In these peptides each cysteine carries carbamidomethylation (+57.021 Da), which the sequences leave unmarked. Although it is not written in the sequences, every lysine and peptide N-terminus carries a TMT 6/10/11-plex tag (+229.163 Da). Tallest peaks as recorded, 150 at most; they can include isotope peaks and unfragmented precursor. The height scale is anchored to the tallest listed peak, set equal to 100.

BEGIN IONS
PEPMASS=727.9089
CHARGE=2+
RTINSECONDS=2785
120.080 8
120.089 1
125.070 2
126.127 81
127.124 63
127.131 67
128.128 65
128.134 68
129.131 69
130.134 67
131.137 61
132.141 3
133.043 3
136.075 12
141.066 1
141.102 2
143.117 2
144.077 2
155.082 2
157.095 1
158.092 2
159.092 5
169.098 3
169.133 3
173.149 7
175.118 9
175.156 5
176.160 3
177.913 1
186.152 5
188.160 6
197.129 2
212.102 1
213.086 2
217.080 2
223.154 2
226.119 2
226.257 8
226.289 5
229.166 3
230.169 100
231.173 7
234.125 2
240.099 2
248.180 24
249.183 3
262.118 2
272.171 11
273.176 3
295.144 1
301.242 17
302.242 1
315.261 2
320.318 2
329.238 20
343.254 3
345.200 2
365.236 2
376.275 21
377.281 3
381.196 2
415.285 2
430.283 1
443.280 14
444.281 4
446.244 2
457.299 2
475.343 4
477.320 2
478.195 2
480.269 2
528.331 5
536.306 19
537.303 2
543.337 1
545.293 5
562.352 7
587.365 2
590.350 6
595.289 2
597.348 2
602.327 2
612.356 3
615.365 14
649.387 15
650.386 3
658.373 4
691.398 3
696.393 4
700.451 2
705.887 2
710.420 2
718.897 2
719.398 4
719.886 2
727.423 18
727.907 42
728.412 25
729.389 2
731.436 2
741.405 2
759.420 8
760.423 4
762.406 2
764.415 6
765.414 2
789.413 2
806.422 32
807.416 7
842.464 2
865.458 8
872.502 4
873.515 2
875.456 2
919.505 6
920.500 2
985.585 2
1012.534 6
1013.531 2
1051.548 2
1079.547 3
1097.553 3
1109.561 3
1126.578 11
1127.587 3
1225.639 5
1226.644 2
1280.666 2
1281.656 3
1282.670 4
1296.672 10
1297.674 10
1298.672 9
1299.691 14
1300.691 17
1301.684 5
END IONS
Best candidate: VNFTDICK (99%)
Intensity explained: 72% | From protein: Eukaryotic translation initiation factor 2 subunit 2 (EIF2S2, P20042) | Location: 220-227
Fragment ions: 230.169 (intact tag), 126.127 (tag reporter), 129.131 (tag reporter), 128.134 (tag reporter), 130.134 (tag reporter), 127.131 (tag reporter), 128.128 (tag reporter), 127.124 (tag reporter), 131.137 (tag reporter), 727.907 (precursor++), 806.422 (b5), 728.412 (precursor++ iso1), 376.275 (y1), 329.238 (b1), 536.306 (y2), 301.242 (a1), 649.387 (y3), 443.280 (b2), 1126.578 (y7), 120.080 (F immonium), 865.458 (y5), 562.352 (a3), 231.173 (intact tag iso1), 764.415 (y4), 1012.534 (y6), 919.505 (b6), 590.350 (b3), 444.281 (b2 iso1), 719.398 (precursor-NH3++), 133.043 (C(cam) immonium), 1079.547 (b7), 1109.561 (y7-NH3), 650.386 (y3 iso1), 1127.587 (y7 iso1), 377.281 (y1 iso1), 132.141 (tag reporter iso1), 691.398 (b4), 1013.531 (y6 iso1), 1051.548 (a7), 478.195 (internal NFTD), 920.500 (b6 iso1), 718.897 (precursor-H2O++), 415.285 (a2), 765.414 (y4 iso1), 302.242 (a1 iso1)

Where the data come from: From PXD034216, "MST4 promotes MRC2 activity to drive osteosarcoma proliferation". Organism of origin: Homo sapiens. Sample conditions: strain: SaOS-2; material: osteosarcoma cells; tmt mix: MST4 overexpression and empty vector control, three replicates each. The sample was digested using trypsin. Instrument: Orbitrap Fusion, HCD.